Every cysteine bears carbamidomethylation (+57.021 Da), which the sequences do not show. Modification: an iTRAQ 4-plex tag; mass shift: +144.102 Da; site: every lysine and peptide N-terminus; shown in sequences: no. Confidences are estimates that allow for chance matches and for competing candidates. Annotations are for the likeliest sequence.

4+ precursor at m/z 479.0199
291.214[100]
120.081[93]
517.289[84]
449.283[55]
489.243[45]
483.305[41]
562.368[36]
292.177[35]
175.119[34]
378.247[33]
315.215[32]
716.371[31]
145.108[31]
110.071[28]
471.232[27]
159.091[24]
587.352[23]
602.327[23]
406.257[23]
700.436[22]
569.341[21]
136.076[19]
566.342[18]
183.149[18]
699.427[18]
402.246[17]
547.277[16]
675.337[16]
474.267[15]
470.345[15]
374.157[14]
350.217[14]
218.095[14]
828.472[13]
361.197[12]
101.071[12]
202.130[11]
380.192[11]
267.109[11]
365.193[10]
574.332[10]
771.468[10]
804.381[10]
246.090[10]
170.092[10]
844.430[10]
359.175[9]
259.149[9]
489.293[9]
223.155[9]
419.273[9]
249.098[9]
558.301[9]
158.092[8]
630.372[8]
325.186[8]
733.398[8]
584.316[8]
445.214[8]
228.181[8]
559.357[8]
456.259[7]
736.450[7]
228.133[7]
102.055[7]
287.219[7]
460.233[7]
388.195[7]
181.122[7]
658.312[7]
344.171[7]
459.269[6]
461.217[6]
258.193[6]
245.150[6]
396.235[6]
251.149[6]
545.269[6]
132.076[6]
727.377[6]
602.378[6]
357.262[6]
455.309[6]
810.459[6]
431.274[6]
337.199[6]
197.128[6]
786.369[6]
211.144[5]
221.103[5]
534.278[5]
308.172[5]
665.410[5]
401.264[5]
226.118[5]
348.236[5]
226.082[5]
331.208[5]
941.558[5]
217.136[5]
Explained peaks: y1 291.214 | y2 378.247 | y3 449.283 | y4 562.368 | y5 699.427 | y5(2+) 350.217 | y6 828.472 | y7 941.558 | b1 292.177 | b3 517.289 | y3-H2O 431.274 | y6-H2O 810.459 | a3 489.293 | int PLN 325.186 | int LNM 359.175 | int LEH 380.192 | Q immonium 101.071 | E immonium 102.055 | H immonium 110.071 | F immonium 120.081 | cleaved tag 145.108
Putative peptide: FPQPLNMLEHLASK
Confidence in the match: very strong
Lower-ranked matches: nothing close
PTMs: only the fixed ones
Backbone bonds with an ion: 9 of 13
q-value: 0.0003
Source protein: Neutral alpha-glucosidase AB (Ganab, Q8BHN3)
Species: Mus musculus
Order not fixed by the main ion series: P2-Q3, P4-M7

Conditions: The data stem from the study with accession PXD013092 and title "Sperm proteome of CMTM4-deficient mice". organism=Mus musculus. Recorded for this sample: material: sperm; itraq mix: Cmtm4 knockout and wild type. Protein cleavage by trypsin. Spectrometer: Q Exactive.